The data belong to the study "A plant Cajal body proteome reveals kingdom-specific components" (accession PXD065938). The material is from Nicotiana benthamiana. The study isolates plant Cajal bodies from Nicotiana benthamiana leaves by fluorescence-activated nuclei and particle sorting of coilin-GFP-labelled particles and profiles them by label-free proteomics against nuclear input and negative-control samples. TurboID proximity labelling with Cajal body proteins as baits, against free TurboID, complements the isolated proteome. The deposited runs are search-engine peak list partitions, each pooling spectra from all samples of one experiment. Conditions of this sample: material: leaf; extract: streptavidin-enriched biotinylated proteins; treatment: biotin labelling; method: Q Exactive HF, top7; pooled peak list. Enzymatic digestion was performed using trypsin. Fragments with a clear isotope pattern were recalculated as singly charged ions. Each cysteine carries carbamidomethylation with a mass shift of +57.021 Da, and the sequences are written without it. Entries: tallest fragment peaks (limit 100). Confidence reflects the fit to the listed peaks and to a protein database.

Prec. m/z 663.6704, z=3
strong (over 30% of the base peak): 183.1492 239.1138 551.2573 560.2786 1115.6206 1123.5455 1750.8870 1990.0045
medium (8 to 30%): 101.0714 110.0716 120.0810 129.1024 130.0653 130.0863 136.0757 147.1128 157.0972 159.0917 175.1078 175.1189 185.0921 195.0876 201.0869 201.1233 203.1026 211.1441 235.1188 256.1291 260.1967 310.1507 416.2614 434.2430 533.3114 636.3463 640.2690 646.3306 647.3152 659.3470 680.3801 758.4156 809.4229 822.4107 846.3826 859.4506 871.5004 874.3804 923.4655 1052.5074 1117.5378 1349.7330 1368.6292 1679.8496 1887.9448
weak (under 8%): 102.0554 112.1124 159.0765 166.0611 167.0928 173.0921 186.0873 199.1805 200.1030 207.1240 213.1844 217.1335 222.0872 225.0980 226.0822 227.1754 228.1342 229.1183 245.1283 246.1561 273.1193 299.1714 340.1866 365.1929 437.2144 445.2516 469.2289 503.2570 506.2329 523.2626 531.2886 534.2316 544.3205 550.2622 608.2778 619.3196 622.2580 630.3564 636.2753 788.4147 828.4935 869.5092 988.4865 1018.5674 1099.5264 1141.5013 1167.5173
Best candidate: THANSEPHPFLQVDALGR (prob. 99%)
Modified residues: none
Chemical formula: C87H133N27O27
Mass error: +1.5 ppm
Bonds covered: 12 of 17
Order not shown by the fragments: N4-E6, P7-H8, A15-G17
Ion assignments: {"imm. Q": 101.0714, "imm. E": 102.0554, "imm. H": 110.0716, "imm. F": 120.0810, "y1": 175.1189, "b2": 239.1138, "int ANS": 273.1193, "b3": 310.1507, "y4": 416.2614, "y5": 531.2886, "b6-H2O": 622.2580, "y6": 630.3564, "b6": 640.2690, "y7": 758.4156, "a8": 846.3826, "y8": 871.5004, "b8": 874.3804, "y9": 1018.5674, "y10": 1115.6206, "y12": 1349.7330, "y15": 1679.8496, "y16": 1750.8870, "y17": 1887.9448}